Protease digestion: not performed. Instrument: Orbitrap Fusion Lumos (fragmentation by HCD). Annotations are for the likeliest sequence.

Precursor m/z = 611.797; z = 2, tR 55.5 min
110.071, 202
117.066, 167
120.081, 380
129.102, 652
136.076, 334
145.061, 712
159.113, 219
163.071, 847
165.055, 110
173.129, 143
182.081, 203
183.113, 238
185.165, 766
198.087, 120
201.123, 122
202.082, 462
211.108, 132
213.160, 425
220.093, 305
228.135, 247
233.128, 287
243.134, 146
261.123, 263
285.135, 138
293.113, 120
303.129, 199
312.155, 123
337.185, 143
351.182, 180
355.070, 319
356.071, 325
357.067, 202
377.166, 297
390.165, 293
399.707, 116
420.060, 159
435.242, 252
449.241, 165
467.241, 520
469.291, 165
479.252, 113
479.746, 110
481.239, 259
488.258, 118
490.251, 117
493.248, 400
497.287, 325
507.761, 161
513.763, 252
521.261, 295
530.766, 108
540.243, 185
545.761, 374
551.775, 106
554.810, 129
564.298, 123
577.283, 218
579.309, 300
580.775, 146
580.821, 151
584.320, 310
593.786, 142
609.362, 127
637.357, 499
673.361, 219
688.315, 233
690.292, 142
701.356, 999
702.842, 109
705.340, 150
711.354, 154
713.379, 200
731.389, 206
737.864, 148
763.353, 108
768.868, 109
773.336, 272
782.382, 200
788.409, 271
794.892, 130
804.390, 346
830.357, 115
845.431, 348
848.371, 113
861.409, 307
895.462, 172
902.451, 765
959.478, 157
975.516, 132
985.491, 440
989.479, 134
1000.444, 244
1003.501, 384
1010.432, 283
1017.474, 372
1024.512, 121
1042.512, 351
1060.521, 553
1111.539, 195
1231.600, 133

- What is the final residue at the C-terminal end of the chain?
  Glycine [G].

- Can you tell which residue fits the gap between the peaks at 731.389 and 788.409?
  Observed difference: 57.020. Matching residue: glycine (G). Residue mass: 57.021.

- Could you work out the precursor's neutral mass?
  Computed: 1221.579 Da. Method: (m/z − 1.00728) × 2.

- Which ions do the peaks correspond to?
  110.071 immonium H
120.081 immonium F
145.061 y2-H2O
163.071 y2
185.165 a2
202.082 y3-H2O
213.160 b2
220.093 y3
303.129 y4-H2O
469.291 a4
493.248 b10-H2O++
497.287 b4
530.766 b11++
584.320 b5
713.379 b6-H2O
731.389 b6
788.409 b7
845.431 b8
902.451 b9
985.491 b10-H2O
1003.501 b10
1010.432 y11
1042.512 b11-H2O
1060.521 b11

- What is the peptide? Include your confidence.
  LVFHSFGGGTGSG (near certain)